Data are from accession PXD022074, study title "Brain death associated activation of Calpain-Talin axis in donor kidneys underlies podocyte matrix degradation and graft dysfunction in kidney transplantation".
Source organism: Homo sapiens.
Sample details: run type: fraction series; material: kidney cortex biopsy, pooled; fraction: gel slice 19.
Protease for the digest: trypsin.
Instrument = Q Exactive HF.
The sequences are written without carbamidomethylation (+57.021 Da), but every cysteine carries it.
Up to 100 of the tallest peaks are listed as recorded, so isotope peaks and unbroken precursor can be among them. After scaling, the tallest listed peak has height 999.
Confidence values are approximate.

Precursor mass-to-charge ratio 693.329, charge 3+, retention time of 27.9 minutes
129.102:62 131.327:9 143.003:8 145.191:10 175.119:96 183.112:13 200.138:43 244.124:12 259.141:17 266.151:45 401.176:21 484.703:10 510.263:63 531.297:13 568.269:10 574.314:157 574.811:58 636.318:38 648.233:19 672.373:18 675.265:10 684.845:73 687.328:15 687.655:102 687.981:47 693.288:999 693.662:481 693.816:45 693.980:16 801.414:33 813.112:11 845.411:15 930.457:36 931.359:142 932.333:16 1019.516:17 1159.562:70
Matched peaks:
y9(2+)	574.314
b8	931.359
parent-17(3+)	687.655
y1	175.119
y8(2+)	510.263
y9(2+) 13C	574.811
y4(2+)	266.151
b3	401.176
b5	648.233
y8	1019.516
parent-18(3+)	687.328
y4	531.297
What it could be:
- REDCSPADKPYIDEARR - 90%
PTMs: only the fixed ones; Chemical formula: C85H136N28O31S; Calculated mass: 2076.9647 Da; Explained intensity: 26%; Protein match: Carboxymethylenebutenolidase homolog (CMBL, Q96DG6); Protein's organism: Homo sapiens; Observed mass: 2076.965 Da
Probable second peptide in the scan: QVTQEEGQQLAR, charge 2, m/z 693.85; its peaks: y6 672.373, y7 801.414, y8 930.457, y10 1159.562